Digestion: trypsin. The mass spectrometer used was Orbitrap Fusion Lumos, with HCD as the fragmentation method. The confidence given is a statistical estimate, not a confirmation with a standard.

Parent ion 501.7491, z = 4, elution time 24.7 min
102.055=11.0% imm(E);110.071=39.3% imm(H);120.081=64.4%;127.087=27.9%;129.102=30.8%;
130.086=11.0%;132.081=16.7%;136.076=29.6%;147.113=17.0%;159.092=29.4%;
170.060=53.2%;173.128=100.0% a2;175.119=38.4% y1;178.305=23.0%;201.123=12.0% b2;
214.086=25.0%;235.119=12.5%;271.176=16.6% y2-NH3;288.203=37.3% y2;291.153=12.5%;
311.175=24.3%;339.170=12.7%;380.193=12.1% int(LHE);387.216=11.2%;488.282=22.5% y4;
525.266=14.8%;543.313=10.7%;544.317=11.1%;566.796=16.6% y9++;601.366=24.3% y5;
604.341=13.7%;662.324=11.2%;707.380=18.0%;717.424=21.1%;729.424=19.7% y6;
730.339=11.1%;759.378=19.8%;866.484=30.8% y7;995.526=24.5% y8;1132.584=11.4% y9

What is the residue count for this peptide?
17 residues in total.

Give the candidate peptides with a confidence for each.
{"SLEDDQALHEHQIAELR": "confident, 99%"}